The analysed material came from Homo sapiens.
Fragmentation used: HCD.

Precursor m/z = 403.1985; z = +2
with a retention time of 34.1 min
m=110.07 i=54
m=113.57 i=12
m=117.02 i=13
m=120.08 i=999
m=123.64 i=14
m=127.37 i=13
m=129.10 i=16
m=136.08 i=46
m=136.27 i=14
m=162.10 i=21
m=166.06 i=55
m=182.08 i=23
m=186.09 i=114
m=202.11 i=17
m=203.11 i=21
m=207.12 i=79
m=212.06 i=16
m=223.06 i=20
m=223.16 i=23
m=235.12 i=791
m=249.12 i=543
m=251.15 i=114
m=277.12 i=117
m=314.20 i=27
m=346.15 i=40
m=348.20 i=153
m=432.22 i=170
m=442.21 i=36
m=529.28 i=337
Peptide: FEPHLY (low, 55%)
Precursor neutral mass: 804.382 Da
Assignments:
| m/z | ion |
|---|---|
| 110.07 | imm. H |
| 120.08 | imm. F |
| 136.08 | imm. Y |
| 182.08 | y1 |
| 207.12 | int PH-CO |
| 223.16 | int HL-CO |
| 235.12 | int PH |
| 249.12 | a2 |
| 251.15 | int HL |
| 277.12 | b2 |
| 348.20 | int PHL |
| 432.22 | y3 |
| 529.28 | y4 |